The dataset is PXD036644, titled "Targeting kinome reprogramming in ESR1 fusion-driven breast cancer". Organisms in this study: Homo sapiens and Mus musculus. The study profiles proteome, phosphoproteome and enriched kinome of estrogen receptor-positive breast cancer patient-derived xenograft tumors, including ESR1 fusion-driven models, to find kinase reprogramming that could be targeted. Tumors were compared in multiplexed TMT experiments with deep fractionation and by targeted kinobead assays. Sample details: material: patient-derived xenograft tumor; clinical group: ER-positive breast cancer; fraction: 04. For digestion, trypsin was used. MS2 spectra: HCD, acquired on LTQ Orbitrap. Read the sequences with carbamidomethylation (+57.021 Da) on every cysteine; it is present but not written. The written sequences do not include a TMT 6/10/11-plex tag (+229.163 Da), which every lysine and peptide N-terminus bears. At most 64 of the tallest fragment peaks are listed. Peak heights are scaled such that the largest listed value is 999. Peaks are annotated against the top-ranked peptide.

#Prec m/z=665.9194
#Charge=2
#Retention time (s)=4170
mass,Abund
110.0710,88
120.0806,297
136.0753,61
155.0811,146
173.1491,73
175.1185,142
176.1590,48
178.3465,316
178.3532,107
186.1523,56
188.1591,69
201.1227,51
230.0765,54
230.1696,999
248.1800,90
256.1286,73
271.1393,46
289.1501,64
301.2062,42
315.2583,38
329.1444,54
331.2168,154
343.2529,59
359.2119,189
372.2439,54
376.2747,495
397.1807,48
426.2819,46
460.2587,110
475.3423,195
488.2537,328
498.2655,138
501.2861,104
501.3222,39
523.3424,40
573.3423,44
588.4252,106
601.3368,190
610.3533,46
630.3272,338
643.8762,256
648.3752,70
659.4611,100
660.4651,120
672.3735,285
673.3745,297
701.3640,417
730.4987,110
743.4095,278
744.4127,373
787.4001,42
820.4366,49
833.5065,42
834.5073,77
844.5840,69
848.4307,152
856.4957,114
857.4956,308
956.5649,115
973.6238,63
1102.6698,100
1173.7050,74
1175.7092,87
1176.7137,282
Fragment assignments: y1 +K (376.2747), y4 +VAL (659.4611), y5 +A (730.4987), b1 +E (359.2119), b2 +E (488.2537), b3 +I (601.3368), b4 +A (672.3735), a1 (331.2168), a2 (460.2587), a3 (573.3423), whole tag (230.1696)
Possible peptides:
1. EEIAVALK, probability 75%
2. EEIAAVLK, probability 20%